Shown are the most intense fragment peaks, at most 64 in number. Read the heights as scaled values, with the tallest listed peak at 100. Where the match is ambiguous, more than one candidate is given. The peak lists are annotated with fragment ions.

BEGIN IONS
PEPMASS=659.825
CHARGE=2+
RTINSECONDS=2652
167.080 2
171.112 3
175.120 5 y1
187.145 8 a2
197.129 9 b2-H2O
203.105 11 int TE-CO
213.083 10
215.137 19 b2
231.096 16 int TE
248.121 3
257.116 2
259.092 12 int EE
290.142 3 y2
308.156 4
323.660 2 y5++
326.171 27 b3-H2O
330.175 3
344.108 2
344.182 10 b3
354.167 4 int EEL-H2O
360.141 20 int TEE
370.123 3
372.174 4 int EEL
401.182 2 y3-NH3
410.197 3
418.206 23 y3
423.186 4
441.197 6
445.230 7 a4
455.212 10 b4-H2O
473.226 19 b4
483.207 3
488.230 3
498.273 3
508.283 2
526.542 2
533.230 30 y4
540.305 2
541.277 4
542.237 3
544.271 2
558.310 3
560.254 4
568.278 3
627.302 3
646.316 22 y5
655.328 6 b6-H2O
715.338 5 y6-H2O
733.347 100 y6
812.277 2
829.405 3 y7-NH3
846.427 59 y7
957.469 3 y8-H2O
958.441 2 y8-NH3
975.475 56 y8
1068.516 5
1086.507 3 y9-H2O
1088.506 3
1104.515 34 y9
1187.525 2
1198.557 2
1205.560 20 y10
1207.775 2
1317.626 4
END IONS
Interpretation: LTEELSLDQDR - 99%
Modifications: none
Monoisotopic mass: 1317.6412 Da
Share of listed intensity explained: 84%
Backbone bonds with an ion: 10 of 10
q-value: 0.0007
Source protein: D-dopachrome decarboxylase (Ddt, P80254)
Taxon: Rattus norvegicus
Cleavage: one end was not made by the enzyme

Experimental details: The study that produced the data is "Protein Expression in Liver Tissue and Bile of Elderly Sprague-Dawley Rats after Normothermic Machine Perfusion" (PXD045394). In terms of species, the sample is from Rattus norvegicus. The study asks how donor age affects liver graft quality during normothermic ex vivo machine perfusion. Livers from 3- and 12-month-old rats were either perfused for 6 hours at 37 °C or kept in static cold storage as reference (6 per group). Liver tissue and bile after perfusion were analysed by label-free proteomics. Liver tissue homogenized and lyophilized; bile after 6 h perfusion; FASP digestion and desalting; nanoHPLC (UltiMate 3000) coupled to ESI-QTOF Impact II; ProteinScape label-free quantification, emPAI for bile. The peptides come from proteins digested with trypsin. The peptides were measured on impact II.